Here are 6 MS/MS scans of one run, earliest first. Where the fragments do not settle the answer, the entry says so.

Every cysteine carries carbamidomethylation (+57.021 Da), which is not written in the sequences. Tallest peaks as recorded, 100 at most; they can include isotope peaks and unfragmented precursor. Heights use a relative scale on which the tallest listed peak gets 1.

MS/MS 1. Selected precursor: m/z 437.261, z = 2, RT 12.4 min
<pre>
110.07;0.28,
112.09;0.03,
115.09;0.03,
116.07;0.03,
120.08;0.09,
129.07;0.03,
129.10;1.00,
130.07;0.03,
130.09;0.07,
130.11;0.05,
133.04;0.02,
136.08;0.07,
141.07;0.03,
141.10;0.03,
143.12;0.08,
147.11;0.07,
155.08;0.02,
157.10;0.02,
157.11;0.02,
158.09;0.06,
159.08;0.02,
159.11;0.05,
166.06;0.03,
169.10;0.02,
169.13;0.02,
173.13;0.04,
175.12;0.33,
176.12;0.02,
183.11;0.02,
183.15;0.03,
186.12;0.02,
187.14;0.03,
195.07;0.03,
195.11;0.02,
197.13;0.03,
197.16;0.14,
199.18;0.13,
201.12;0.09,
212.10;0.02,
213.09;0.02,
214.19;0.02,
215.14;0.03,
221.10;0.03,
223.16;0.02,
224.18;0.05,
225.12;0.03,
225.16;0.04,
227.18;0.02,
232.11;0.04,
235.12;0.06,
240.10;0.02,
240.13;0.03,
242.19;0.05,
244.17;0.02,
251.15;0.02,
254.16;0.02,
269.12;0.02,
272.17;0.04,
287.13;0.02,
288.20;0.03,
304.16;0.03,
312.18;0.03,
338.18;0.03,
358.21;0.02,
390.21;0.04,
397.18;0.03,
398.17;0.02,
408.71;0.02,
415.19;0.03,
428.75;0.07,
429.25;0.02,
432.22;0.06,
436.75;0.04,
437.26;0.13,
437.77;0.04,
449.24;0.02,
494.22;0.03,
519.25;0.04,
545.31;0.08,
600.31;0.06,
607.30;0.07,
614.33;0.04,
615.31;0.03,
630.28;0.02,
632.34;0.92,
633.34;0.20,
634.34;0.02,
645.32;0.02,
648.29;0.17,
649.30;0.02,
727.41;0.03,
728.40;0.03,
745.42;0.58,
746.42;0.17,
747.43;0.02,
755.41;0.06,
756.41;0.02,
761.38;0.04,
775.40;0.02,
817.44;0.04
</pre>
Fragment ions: 175.12 -> y1, 304.16 -> y2, 432.22 -> y3, 545.31 -> y4, 632.34 -> y5, 745.42 -> y6, 242.19 -> b2, 157.11 -> y1-18, 158.09 -> y1-17, 287.13 -> y2-17, 415.19 -> y3-17, 614.33 -> y5-18, 615.31 -> y5-17, 727.41 -> y6-18, 224.18 -> b2-18, 225.16 -> b2-17, 214.19 -> a2, 428.75 -> parent-17^2+, 437.26 -> parent^2+, 112.09 -> immonium R-17, 176.12 -> y1 iso1, 429.25 -> parent-17^2+ iso1, 437.77 -> parent^2+ iso1, 633.34 -> y5 iso1, 634.34 -> y5 iso2, 746.42 -> y6 iso1, 747.43 -> y6 iso2
Rank 1: KLSLQER (confidence 0.98)
Calculated mass: 872.5080 Da
Share of listed intensity explained: 44%
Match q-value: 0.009
Residues whose order the peaks leave open: none

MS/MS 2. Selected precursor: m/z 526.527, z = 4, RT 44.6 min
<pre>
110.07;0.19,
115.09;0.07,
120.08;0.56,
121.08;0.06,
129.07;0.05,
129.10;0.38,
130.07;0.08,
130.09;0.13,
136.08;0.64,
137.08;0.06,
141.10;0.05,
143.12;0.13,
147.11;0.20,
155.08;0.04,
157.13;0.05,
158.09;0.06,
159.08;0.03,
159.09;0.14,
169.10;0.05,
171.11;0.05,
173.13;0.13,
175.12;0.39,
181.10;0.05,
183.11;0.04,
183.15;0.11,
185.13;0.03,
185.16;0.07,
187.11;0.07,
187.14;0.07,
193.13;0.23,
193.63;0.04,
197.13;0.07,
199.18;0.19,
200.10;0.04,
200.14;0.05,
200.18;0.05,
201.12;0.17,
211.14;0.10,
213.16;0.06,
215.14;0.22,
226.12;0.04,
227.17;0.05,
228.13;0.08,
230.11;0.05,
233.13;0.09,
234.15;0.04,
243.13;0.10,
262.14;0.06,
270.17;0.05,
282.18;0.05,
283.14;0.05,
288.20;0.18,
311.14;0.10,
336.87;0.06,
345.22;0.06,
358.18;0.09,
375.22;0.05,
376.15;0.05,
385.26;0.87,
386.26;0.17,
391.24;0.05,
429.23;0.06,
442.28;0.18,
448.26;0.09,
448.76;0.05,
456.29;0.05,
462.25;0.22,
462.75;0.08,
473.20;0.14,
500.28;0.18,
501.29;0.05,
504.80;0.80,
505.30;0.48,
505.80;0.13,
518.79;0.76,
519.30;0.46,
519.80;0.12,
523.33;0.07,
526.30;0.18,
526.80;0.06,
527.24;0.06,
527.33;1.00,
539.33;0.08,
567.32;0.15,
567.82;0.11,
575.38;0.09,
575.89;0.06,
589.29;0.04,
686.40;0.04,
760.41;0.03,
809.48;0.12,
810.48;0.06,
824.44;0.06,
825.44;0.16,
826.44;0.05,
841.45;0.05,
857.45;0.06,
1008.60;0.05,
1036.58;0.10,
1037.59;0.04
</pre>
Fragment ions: no assignments
Rank 1: not identified

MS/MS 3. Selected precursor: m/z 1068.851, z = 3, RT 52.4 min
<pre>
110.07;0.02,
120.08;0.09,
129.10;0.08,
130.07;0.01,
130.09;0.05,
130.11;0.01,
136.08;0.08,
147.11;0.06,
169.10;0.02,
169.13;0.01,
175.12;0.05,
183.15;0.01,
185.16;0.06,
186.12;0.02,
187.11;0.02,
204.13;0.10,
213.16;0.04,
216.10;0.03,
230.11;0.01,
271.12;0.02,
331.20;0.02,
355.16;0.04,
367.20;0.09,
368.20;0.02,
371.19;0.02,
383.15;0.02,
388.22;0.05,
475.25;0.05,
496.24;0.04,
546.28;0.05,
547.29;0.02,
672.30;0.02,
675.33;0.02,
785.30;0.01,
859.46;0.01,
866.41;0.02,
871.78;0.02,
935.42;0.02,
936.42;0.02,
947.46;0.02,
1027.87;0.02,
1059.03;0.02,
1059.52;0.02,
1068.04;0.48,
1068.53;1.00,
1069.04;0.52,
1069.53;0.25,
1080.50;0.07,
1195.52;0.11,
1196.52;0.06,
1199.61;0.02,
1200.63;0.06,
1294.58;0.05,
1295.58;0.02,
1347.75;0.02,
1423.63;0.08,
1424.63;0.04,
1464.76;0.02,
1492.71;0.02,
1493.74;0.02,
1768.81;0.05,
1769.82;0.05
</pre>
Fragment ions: 147.11 -> y1, 331.20 -> y3, 388.22 -> y4, 475.25 -> y5, 546.28 -> y6, 675.33 -> y7, 1080.50 -> y11, 1195.52 -> y12, 1294.58 -> y13, 1423.63 -> y14, 213.16 -> b2, 1347.75 -> b13, 129.10 -> y1-18, 130.09 -> y1-17, 371.19 -> y4-17, 947.46 -> b18-17^2+, 185.16 -> a2, 169.10 -> AP internal, 187.11 -> VS internal, 216.10 -> SQ internal, 110.07 -> immonium H, 120.08 -> immonium F, 130.11 -> y1-18 iso1, 547.29 -> y6 iso1, 1196.52 -> y12 iso1, 1295.58 -> y13 iso1, 1424.63 -> y14 iso1
Rank 1: LVSQTGPVHAPIFTM(+15.99)SVEVDGNSFEASGPSK (confidence 0.90)
Calculated mass: 3203.5445 Da
Share of listed intensity explained: 27%
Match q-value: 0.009
Organism: Homo sapiens
Residues whose order the peaks leave open: L1-V2, S3-F13, T14-V17, G21-F24, P29-S30

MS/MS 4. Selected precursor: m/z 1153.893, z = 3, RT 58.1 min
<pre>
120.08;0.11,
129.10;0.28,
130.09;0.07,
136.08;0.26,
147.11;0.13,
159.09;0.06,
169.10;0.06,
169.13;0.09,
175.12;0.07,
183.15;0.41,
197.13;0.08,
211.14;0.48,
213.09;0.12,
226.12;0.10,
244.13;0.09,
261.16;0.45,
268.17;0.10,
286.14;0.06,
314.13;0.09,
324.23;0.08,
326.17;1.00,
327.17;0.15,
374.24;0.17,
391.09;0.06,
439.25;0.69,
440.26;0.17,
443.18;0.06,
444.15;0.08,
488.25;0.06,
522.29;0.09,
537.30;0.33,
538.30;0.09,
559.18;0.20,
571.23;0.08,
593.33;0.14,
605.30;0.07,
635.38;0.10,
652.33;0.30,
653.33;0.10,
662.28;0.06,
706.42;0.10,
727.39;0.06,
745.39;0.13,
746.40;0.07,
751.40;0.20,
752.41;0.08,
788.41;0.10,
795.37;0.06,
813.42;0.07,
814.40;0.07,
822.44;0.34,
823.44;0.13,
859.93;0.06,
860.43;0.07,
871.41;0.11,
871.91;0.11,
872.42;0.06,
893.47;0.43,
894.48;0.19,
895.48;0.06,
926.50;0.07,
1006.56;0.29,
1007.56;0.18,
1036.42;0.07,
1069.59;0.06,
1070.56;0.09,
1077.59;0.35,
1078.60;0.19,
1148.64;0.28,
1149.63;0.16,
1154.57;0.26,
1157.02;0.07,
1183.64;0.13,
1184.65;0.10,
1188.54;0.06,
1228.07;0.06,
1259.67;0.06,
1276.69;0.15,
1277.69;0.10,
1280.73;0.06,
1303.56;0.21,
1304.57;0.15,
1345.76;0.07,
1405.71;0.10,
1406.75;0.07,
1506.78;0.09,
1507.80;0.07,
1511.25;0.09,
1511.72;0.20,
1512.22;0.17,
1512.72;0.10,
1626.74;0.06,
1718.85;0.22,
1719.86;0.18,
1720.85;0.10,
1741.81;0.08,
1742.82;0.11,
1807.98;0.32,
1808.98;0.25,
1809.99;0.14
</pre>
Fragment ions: no assignments
Rank 1: no peptide assigned

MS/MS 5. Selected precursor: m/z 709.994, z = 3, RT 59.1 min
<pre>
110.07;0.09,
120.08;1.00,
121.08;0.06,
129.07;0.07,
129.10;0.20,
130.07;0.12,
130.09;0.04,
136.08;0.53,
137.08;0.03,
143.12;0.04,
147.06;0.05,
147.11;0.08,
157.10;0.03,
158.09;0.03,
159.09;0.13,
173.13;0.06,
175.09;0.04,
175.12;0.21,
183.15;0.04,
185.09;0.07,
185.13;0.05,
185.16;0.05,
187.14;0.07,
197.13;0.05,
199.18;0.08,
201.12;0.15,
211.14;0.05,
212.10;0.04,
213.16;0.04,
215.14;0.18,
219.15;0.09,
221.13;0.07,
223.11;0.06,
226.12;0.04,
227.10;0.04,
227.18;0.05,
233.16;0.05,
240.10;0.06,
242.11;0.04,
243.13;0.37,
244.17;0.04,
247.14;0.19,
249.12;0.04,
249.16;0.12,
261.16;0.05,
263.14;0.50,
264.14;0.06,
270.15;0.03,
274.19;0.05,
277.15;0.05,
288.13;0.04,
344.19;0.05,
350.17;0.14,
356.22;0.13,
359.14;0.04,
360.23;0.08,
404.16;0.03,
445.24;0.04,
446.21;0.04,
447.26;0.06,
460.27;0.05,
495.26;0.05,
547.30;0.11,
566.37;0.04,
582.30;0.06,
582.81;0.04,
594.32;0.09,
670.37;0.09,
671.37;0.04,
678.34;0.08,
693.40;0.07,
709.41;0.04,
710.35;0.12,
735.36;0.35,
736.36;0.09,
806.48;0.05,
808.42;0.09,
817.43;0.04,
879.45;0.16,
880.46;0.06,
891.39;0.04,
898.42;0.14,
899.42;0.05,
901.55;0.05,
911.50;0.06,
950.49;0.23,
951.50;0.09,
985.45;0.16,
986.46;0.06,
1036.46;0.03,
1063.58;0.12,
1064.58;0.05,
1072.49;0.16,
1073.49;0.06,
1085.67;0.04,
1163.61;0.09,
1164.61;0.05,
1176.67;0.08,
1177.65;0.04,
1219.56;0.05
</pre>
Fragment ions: no assignments
Rank 1: none found

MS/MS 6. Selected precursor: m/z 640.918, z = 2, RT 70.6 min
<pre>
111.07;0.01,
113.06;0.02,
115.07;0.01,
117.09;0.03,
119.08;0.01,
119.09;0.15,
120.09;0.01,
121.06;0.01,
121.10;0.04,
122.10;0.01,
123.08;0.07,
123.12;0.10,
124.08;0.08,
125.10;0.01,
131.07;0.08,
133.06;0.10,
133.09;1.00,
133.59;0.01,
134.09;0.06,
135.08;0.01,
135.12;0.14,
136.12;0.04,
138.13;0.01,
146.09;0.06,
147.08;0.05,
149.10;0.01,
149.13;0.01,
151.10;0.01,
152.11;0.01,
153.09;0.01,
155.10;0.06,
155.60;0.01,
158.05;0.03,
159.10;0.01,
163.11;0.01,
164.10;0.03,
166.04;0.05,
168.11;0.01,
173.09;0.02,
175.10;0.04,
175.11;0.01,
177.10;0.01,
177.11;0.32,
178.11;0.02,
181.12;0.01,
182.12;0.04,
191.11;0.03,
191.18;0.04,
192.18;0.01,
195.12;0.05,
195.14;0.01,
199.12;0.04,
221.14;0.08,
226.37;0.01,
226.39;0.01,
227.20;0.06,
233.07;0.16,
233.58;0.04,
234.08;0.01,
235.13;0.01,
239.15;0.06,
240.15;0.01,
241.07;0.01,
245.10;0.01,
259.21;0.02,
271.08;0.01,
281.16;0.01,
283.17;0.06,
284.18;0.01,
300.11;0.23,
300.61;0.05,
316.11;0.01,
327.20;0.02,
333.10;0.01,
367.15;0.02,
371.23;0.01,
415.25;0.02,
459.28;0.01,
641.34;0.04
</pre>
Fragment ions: no assignments
Rank 1: no confident match

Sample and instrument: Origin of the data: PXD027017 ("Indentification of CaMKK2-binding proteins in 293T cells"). Material from Homo sapiens was analysed. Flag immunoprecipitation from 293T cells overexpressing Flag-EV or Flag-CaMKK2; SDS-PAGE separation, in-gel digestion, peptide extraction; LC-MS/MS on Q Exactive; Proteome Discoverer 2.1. Recorded for this sample: strain: HEK293T; material: cells; genotype: overexpression of Flag-CaMKK2; treatment: pull-down with bait Flag-CaMKK2; extract: anti-Flag immunoprecipitate. Proteins were proteolysed with trypsin. The measurements used Q Exactive as the mass spectrometer and HCD for fragmentation.